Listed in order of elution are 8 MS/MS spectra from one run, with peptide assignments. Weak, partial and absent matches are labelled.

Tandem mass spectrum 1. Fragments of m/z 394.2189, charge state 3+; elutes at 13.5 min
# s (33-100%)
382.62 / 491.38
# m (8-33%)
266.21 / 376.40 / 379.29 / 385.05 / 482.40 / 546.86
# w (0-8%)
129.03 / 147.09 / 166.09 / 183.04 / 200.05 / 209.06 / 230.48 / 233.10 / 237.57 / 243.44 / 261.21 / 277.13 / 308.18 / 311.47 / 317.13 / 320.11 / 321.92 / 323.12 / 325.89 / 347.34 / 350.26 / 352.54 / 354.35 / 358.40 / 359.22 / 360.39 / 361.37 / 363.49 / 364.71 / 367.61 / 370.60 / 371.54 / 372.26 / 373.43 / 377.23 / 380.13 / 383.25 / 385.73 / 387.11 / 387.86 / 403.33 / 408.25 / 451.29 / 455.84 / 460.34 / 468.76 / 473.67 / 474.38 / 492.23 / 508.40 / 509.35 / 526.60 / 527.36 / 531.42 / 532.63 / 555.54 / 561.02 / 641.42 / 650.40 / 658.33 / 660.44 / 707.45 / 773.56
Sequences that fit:
  AQAHIEAGAK[Carbamidomethyl]K - 0.70
What each peak is: 491.38 -> y9++, 482.40 -> y9-H2O++, 266.21 -> y5++, 200.05 -> b2+, 555.54 -> y10++, 455.84 -> y8++, 531.42 -> y5+, 325.89 -> b6++, 460.34 -> y4+, 650.40 -> b6+, 183.04 -> b2-NH3+, 660.44 -> y6+, 261.21 -> b5++

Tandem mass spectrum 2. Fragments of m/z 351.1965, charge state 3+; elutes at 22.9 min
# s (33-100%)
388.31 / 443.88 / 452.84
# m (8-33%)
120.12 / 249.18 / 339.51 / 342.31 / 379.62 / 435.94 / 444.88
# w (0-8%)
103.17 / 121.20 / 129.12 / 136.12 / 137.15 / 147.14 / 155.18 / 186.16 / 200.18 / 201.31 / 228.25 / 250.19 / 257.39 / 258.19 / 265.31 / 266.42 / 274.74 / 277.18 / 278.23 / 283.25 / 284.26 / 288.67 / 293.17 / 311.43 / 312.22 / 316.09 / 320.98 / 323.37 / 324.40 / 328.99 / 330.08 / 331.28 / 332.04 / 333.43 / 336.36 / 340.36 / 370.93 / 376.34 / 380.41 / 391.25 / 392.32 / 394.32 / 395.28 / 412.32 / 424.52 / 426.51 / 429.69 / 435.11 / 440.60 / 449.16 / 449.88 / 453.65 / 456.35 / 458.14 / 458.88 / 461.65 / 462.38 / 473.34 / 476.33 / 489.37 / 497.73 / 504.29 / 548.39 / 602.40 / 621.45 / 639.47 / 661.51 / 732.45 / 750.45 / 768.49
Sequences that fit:
  FENLK[Label:13C(6)15N(2)]QEK[Label:13C(6)15N(2)] - 0.99
Mods: a heavy SILAC label on K5 and a heavy SILAC label on K8
Matched intensity: 65%
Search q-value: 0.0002
Organism: Staphylococcus aureus
What each peak is: 452.84 -> y7++, 443.88 -> y7-H2O++, 388.31 -> y6++, 120.12 -> imm(F), 249.18 -> a2+, 379.62 -> y6-H2O++ or y6-NH3++, 277.18 -> b2+, 137.15 -> y1-H2O+, 412.32 -> y3+, 395.28 -> y3-NH3+, 394.32 -> y3-H2O+, 548.39 -> y4+, 391.25 -> b3+, 331.28 -> y5++, 155.18 -> y1+, 392.32 -> b3+ 13C

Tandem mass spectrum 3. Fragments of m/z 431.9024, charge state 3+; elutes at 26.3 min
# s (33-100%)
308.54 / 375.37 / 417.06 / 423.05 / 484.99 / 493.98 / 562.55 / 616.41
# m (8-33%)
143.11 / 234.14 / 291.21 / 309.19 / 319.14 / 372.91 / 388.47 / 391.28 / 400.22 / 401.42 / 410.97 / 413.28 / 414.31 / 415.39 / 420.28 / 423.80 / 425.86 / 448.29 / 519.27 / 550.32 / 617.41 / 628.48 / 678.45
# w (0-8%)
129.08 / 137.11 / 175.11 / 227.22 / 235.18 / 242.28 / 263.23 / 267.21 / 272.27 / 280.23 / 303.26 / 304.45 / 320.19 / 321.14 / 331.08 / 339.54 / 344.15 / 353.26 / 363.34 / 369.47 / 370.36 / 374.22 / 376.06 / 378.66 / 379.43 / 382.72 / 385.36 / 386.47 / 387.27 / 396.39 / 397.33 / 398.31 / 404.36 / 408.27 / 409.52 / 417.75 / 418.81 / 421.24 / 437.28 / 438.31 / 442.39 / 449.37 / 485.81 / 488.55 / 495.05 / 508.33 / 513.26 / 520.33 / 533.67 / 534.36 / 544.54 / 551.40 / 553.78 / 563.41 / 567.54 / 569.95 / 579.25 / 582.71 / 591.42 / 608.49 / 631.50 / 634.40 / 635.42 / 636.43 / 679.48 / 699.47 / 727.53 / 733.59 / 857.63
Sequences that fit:
  [Carbamidomethyl]-LHELKPAEGSR - 0.70
  LH[Carbamidomethyl]ELKPAEGSR - 0.10
What each peak is under the best match: 562.55 -> y10++, 308.54 -> y6++, 484.99 -> y9-H2O++, 375.37 -> y10+++, 493.98 -> y9++, 616.41 -> y6+, 550.32 -> b4+, 519.27 -> y5+, 448.29 -> y4+, 617.41 -> y6+ 13C, 423.80 -> b7++, 319.14 -> y3+, 388.47 -> b6++, 678.45 -> b5+, 372.91 -> y7++, 143.11 -> a1+, 437.28 -> b3+, 551.40 -> b4+ 13C, 175.11 -> y1+, 280.23 -> a2+, 520.33 -> y5+ 13C, 679.48 -> b5+ 13C, 438.31 -> b3+ 13C, 449.37 -> y4+ 13C

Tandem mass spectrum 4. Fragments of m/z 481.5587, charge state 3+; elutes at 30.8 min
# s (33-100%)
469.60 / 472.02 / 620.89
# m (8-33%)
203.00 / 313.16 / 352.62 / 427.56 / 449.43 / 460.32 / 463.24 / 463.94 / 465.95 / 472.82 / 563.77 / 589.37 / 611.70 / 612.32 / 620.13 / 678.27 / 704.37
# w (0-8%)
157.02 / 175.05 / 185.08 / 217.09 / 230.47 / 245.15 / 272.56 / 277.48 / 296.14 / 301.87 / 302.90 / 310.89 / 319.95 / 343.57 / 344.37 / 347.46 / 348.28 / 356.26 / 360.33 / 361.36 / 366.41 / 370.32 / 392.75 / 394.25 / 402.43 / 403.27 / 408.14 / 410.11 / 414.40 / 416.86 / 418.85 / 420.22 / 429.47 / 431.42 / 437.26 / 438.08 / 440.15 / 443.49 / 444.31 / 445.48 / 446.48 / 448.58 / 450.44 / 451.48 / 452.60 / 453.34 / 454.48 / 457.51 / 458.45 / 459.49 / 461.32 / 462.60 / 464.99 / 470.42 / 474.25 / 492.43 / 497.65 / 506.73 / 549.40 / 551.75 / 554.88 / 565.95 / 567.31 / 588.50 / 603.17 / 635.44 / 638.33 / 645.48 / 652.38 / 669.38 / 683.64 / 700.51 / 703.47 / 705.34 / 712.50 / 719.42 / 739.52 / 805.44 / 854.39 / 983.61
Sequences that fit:
  SDNNK[Label:13C(6)15N(2)]ATDEFQR[Label:13C(6)15N(4)] - 0.99
Mods: a heavy SILAC label on K5 and a heavy SILAC label on R12
Matched intensity: 30%
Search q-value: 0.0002
Organism: Staphylococcus aureus
What each peak is: 620.89 -> y10++, 460.32 -> y3+, 704.37 -> y5+, 589.37 -> y4+, 678.27 -> y11++, 427.56 -> b8++, 563.77 -> y9++, 203.00 -> b2+, 313.16 -> y2+, 352.62 -> y5++, 805.44 -> y6+, 638.33 -> b6+, 461.32 -> y3+ 13C, 854.39 -> b8+, 705.34 -> y5+ 13C, 567.31 -> b5+

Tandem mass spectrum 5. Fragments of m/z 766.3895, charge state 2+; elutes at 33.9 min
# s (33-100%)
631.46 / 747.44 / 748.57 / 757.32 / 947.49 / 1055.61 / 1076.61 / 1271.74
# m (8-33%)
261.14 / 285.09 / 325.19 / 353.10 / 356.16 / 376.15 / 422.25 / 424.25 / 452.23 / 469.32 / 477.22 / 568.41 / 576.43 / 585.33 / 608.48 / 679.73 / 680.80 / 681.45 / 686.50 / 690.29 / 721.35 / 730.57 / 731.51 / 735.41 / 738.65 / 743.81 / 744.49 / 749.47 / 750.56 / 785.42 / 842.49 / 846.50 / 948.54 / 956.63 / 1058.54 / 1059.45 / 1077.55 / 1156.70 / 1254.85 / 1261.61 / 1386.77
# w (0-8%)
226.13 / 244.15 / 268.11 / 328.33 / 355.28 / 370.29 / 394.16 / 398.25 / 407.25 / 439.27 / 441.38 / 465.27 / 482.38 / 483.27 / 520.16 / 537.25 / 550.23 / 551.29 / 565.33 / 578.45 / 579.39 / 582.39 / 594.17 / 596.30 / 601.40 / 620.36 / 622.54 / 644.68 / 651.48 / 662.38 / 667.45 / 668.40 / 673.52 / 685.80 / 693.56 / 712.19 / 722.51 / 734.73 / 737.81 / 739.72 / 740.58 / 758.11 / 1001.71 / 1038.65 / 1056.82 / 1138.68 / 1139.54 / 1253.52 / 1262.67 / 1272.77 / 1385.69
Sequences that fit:
  GNVK[Carbamidomethyl]ETVGNVTDNK - 0.75
What each peak is: 747.44 -> y7+, 947.49 -> y9+, 1076.61 -> y10+, 631.46 -> y11++, 757.32 -> prec-H2O++, 1271.74 -> b12+, 1055.61 -> b10+, 846.50 -> y8+, 785.42 -> b7+, 585.33 -> b5+, 1261.61 -> y11+, 477.22 -> y4+, 1058.54 -> y10-H2O+, 261.14 -> y2+, 576.43 -> y5+, 1077.55 -> y10+ 13C, 948.54 -> y9+ 13C, 686.50 -> b6+, 956.63 -> b9+, 1156.70 -> b11+, 1059.45 -> y10-H2O+ 13C, 376.15 -> y3+, 568.41 -> b5-NH3+, 690.29 -> y6+, 842.49 -> b8+, 1272.77 -> b12+ 13C, 1385.69 -> b13+, 1262.67 -> y11+ 13C, 668.40 -> b6-H2O+, 1139.54 -> b11-NH3+, 1138.68 -> b11-H2O+, 439.27 -> b4-NH3+, 244.15 -> y2-NH3+, 1038.65 -> b10-NH3+

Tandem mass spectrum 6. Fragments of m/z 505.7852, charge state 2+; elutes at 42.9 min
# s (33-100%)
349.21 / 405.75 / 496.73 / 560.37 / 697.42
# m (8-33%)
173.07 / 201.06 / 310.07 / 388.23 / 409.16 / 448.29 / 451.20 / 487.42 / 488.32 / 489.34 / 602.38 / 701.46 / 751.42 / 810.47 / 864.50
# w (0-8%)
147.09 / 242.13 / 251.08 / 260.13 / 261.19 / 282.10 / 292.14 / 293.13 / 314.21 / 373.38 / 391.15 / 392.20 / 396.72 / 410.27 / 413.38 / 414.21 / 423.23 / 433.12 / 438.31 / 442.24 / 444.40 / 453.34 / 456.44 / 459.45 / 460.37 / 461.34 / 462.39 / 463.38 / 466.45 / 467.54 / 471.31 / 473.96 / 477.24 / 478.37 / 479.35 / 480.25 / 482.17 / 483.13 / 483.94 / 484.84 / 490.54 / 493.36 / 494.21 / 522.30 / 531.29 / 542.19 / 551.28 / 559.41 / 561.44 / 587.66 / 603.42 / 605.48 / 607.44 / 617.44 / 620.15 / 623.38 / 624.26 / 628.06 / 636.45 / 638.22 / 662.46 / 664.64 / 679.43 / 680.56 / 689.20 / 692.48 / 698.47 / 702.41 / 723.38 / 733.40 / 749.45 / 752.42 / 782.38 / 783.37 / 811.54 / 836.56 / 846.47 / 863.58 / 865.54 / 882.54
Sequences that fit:
  DH[Carbamidomethyl]VASALIK - 0.60
  [Carbamidomethyl]-DHVASALIK - 0.15
What each peak is under the best match: 496.73 -> prec-H2O++, 701.46 -> y7+, 751.42 -> b7+, 310.07 -> b2+, 602.38 -> y6+, 864.50 -> b8+, 448.29 -> y8++, 409.16 -> b3+, 638.22 -> b6+, 733.40 -> b7-H2O+, 260.13 -> y2+, 603.42 -> y6+ 13C, 480.25 -> b4+, 391.15 -> b3-H2O+, 531.29 -> y5+, 723.38 -> a7+, 846.47 -> b8-H2O+, 752.42 -> b7+ 13C, 292.14 -> b2-H2O+, 702.41 -> y7+ 13C, 410.27 -> b3+ 13C, 865.54 -> b8+ 13C

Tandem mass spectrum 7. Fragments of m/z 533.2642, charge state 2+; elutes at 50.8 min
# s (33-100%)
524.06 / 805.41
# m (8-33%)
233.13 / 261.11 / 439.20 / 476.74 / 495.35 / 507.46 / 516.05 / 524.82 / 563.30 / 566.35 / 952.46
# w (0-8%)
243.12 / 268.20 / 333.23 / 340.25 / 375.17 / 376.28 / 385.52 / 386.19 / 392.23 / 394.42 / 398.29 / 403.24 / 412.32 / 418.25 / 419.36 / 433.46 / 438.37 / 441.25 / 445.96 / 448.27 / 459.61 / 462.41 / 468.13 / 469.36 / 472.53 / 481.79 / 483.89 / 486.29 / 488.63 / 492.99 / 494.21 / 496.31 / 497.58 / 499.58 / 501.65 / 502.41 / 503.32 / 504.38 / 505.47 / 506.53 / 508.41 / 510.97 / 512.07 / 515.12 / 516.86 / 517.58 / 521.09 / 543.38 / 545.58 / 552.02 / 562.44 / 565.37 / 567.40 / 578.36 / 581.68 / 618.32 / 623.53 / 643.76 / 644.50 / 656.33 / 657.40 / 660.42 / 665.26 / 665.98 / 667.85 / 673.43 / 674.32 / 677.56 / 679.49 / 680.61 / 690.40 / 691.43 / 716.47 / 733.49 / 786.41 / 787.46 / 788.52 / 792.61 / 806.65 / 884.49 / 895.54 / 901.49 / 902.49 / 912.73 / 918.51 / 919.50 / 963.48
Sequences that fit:
  LFNQN[Deamidated]DSVK - 0.98
Mods: deamidation on N5
Matched intensity: 51%
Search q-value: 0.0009
Organism: Staphylococcus aureus
What each peak is: 805.41 -> y7+, 524.06 -> prec-H2O++, 233.13 -> a2+, 476.74 -> y8++, 563.30 -> y5+, 261.11 -> b2+, 952.46 -> y8+, 691.43 -> y6+, 403.24 -> y7++, 503.32 -> b4+, 448.27 -> y4+, 333.23 -> y3+, 375.17 -> b3+, 674.32 -> y6-NH3+, 787.46 -> y7-H2O+, 901.49 -> b8-H2O+, 504.38 -> b4+ 13C

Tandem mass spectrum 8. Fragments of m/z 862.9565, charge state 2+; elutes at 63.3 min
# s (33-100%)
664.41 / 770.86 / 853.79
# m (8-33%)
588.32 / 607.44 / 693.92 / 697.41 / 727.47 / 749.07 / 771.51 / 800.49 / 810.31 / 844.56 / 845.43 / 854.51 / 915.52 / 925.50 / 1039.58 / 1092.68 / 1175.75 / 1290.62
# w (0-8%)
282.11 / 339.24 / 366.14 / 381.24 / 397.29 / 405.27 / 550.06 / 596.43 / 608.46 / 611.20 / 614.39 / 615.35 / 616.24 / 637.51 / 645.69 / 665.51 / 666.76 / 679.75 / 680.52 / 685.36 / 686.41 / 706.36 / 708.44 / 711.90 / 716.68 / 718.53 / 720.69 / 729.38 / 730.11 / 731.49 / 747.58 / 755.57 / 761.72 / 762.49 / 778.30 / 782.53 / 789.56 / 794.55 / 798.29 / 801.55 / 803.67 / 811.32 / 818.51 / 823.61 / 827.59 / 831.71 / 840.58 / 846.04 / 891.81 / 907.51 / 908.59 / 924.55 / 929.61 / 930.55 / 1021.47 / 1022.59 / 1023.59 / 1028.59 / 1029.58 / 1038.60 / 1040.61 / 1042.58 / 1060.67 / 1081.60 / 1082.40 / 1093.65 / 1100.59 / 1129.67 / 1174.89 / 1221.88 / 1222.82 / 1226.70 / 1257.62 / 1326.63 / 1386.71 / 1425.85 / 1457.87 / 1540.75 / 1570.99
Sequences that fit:
  AISYDK[Label:13C(6)15N(2)]NDITQEAIK[Label:13C(6)15N(2)] - 0.99
Mods: a heavy SILAC label on K6 and a heavy SILAC label on K15
Matched intensity: 49%
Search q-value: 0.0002
Organism: Staphylococcus aureus
What each peak is: 853.79 -> prec-H2O++, 770.86 -> y13++, 1039.58 -> y9+, 810.31 -> y7+, 800.49 -> b7+, 727.47 -> y12++, 1175.75 -> y10+, 697.41 -> y6+, 1290.62 -> y11+, 915.52 -> b8+, 925.50 -> y8+, 693.92 -> b12++, 588.32 -> y10++, 1028.59 -> b9+, 801.55 -> b7+ 13C, 1457.87 -> b13+, 1540.75 -> y13+, 1040.61 -> y9+ 13C, 907.51 -> y8-H2O+, 1129.67 -> b10+, 1386.71 -> b12+, 782.53 -> b7-H2O+, 686.41 -> b6+, 1257.62 -> b11+, 339.24 -> y3+, 811.32 -> y7+ 13C, 596.43 -> y5+, 1029.58 -> b9+ 13C

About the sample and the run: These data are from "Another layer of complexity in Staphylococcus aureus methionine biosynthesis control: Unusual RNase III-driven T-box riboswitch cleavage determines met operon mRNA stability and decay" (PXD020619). The sample derives from Staphylococcus aureus subsp. aureus str. Newman. Protein digestion was performed with trypsin. MS/MS fragmentation: CID. Fragment masses are of low resolution, good to about 0.5 m/z.